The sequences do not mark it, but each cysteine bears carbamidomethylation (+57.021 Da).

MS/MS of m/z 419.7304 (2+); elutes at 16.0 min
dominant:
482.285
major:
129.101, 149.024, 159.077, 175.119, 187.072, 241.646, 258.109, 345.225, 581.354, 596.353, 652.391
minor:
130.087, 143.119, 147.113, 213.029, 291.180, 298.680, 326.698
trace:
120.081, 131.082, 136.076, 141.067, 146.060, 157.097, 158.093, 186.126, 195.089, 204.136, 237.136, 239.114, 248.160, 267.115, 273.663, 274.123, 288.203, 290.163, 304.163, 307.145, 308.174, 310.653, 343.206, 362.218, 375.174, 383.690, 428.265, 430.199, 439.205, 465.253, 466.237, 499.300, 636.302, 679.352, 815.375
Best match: DAAVHGIR
Probability correct: 99%
Mods: none; Mass error: +0.7 ppm; Intensity explained: 59%; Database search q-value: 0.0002; From protein: Hydantoinase/oxoprolinase family protein (BruAb2_0548, Q578G9); Protein positions: 42-49; Precursor neutral mass: 837.446 Da; Residues whose order the peaks leave open: none
Matched peaks: 158.093 = y1-NH3 | 159.077 = a2 | 175.119 = y1 | 187.072 = b2 | 195.089 = internal HG | 237.136 = internal VH | 241.646 = y4++ | 258.109 = b3 | 288.203 = y2 | 291.180 = y5++ | 308.174 = internal AVH | 326.698 = y6++ | 345.225 = y3 | 362.218 = y7++ | 482.285 = y4 | 581.354 = y5 | 652.391 = y6

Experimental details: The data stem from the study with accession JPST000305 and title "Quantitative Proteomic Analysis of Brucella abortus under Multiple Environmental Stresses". This one is from Brucella abortus. The protein sample was treated with trypsin for digestion. Measured on Q Exactive.